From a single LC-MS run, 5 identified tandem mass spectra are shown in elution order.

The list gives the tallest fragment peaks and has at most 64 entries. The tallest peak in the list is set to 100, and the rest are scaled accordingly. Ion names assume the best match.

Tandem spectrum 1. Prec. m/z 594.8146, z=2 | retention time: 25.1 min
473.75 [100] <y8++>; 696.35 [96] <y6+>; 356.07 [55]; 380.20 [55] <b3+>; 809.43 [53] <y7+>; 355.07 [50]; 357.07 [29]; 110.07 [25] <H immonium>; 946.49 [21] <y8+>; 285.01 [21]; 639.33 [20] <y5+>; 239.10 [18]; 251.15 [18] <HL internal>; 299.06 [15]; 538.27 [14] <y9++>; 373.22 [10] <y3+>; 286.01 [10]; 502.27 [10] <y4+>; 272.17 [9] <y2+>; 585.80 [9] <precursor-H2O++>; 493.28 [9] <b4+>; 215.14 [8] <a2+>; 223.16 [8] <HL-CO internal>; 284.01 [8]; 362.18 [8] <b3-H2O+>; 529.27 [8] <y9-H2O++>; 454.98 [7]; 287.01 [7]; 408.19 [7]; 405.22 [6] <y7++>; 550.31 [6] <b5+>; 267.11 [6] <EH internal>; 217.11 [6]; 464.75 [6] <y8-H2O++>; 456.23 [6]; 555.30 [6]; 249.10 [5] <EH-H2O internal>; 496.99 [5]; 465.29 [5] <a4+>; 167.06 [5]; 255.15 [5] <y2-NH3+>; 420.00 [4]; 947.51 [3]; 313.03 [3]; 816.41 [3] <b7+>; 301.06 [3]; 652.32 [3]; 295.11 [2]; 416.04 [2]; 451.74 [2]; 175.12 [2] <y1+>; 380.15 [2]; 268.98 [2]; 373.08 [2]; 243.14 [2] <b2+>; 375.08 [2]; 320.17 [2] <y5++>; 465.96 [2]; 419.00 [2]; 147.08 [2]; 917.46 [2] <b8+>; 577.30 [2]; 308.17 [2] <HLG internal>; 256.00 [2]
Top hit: LEHLGHETPR (0.99)
Mods: none
Calculated monoisotopic mass: 1187.6047 Da
Error: +8.3 ppm
Explained intensity: 64%
Backbone bonds with an ion: 9 of 9
Protein: N-acetylglucosamine-1-phosphotransferase subunit gamma (GNPTG, Q9UJJ9)
Location: 279-288
Neutral mass: 1187.615 Da

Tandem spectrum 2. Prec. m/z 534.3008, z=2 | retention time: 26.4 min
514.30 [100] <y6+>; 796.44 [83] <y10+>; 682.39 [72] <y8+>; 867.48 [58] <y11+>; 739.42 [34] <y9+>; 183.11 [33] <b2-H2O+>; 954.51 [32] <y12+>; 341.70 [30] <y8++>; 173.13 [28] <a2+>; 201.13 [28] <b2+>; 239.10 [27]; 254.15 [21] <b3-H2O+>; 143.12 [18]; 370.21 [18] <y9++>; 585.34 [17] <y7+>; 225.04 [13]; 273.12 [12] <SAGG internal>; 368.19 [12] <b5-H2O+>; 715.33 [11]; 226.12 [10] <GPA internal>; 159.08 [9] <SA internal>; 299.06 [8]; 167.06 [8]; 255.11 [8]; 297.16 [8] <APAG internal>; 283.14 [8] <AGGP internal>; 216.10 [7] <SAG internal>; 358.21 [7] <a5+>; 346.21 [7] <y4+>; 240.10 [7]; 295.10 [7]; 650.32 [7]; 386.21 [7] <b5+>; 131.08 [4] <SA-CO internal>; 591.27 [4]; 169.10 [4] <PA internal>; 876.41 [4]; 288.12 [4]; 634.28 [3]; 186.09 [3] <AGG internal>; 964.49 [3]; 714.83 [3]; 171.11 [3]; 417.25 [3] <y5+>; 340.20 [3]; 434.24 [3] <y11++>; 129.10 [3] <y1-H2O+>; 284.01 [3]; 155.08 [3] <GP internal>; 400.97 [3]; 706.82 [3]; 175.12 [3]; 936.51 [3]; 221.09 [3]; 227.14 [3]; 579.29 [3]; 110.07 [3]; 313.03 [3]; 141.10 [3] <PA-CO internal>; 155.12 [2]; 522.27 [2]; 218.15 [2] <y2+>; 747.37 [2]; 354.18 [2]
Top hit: LSAGGPAPAGAAK (0.99)
Mods: none
Calculated monoisotopic mass: 1066.5771 Da
Error: +9.3 ppm
Explained intensity: 79%
Backbone bonds with an ion: 10 of 12
Protein: N-acetylglucosamine-1-phosphotransferase subunit gamma (GNPTG, Q9UJJ9)
Location: 14-26
Neutral mass: 1066.587 Da

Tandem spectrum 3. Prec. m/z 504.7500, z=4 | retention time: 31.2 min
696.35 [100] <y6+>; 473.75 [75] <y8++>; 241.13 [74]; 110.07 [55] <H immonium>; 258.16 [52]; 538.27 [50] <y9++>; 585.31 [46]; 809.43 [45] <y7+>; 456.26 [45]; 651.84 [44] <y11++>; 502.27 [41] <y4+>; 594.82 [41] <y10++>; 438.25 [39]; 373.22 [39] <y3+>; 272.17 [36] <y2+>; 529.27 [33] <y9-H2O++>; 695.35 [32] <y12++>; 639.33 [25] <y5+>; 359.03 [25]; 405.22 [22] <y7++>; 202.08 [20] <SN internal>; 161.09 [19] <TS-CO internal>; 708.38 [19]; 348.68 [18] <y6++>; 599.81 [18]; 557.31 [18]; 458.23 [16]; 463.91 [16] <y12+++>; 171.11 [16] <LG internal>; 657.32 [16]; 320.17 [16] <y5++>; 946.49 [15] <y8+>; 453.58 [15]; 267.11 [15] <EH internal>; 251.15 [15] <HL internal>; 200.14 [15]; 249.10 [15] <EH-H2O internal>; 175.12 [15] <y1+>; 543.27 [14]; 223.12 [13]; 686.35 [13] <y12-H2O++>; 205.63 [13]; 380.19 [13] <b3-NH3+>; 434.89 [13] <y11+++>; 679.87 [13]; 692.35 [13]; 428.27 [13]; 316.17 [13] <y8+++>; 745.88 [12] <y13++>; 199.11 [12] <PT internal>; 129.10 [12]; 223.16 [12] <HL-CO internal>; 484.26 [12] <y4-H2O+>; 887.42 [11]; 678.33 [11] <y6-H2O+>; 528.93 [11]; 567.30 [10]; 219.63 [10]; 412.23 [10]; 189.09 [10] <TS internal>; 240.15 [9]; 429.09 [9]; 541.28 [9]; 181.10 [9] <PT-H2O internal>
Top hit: [Acetyl]-RPTETSNLEHLGHETPR (0.90)
Mods: acetylation on the N-terminus
Calculated monoisotopic mass: 2014.9821 Da
Error: -5.5 ppm
Explained intensity: 63%
Backbone bonds with an ion: 13 of 16
Protein: N-acetylglucosamine-1-phosphotransferase subunit gamma (GNPTG, Q9UJJ9)
Location: 272-288
Neutral mass: 2014.971 Da

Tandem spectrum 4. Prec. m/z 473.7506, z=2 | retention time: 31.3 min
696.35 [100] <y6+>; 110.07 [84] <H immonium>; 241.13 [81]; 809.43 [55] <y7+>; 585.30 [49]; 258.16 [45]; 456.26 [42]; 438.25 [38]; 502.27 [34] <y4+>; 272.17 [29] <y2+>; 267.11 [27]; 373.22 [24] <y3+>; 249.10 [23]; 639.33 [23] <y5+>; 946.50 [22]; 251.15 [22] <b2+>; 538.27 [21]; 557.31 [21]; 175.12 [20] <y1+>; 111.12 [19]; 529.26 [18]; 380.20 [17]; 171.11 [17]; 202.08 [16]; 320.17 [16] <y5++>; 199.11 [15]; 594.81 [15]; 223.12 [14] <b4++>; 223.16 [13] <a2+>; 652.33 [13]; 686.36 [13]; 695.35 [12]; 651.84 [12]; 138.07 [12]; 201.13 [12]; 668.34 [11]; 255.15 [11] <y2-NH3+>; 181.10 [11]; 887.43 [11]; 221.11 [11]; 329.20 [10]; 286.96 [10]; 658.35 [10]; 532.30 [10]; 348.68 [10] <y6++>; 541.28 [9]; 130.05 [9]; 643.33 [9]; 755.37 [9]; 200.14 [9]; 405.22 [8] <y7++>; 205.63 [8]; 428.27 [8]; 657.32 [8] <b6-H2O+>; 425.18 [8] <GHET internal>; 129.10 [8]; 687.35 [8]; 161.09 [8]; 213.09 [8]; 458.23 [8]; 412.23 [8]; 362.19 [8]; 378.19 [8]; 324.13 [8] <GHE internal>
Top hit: HLGHETPR (0.99)
Mods: none
Calculated monoisotopic mass: 945.4781 Da
Error: +9.1 ppm
Explained intensity: 39%
Backbone bonds with an ion: 7 of 7
Protein: N-acetylglucosamine-1-phosphotransferase subunit gamma (GNPTG, Q9UJJ9)
Location: 281-288
Neutral mass: 945.487 Da

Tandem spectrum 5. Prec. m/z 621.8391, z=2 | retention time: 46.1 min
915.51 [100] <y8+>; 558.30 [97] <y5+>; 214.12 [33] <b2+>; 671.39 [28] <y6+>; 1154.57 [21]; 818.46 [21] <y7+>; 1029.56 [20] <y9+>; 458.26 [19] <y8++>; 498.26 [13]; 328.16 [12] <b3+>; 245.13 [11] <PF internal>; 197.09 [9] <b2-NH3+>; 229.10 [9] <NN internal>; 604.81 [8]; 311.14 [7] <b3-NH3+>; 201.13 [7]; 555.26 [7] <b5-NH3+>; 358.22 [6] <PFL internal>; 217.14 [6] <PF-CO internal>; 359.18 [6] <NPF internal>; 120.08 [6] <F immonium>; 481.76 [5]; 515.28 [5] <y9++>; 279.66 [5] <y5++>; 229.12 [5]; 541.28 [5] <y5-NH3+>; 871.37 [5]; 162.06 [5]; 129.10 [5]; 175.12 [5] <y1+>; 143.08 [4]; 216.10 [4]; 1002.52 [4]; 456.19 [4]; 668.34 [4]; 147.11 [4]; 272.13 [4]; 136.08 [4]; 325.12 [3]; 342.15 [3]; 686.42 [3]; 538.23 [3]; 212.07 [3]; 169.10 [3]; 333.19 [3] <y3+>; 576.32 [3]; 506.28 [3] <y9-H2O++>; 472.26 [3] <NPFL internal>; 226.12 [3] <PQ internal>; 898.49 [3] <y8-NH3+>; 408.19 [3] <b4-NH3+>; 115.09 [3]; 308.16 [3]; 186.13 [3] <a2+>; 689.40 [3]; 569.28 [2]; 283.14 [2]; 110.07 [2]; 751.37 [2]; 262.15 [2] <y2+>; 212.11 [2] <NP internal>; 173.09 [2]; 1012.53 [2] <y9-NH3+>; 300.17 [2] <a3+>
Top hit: VNNPFLPQASR (0.99)
Mods: none
Calculated monoisotopic mass: 1241.6517 Da
Error: +9.6 ppm
Explained intensity: 75%
Backbone bonds with an ion: 8 of 10
Protein: N-acetylglucosamine-1-phosphotransferase subunit gamma (GNPTG, Q9UJJ9)
Location: 38-48
Neutral mass: 1241.664 Da

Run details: The sample was taken from Homo sapiens. Fragmentation by HCD.